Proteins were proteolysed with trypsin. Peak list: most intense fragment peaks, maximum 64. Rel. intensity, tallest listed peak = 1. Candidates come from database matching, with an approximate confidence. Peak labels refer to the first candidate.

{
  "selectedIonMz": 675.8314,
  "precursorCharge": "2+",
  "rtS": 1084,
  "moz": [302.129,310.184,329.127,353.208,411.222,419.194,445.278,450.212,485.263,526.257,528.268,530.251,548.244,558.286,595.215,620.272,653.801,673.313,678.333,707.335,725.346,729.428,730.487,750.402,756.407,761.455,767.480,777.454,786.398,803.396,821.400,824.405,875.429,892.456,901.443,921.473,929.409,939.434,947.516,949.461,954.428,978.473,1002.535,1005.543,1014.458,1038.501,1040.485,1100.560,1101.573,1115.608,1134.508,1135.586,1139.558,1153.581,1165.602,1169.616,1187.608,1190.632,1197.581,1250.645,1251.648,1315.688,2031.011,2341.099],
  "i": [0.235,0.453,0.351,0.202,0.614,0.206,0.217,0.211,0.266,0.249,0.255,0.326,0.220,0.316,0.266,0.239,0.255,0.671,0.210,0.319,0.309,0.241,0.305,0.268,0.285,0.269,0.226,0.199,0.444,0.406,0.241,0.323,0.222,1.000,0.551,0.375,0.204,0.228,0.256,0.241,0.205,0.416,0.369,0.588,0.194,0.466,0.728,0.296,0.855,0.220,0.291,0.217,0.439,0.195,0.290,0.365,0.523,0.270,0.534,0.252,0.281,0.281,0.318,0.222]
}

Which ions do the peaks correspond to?
y3 411.222; y4 526.257; b5-NH3 548.244; y5 673.313; b6 678.333; y6 786.398; y9 1100.560; y10 1187.608

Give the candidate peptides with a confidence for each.
YSSLNLFDTYK (prob. 99%)

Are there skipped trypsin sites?
Missed sites: 0.

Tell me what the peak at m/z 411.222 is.
The ion y3 accounts for m/z 411.222: the last 3 residues (TYK), charge 1+.

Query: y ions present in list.
y3, y4, y5, y6, y9 and y10.

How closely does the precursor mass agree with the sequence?
Error in ppm: -1.5 (calculated m/z 675.8324).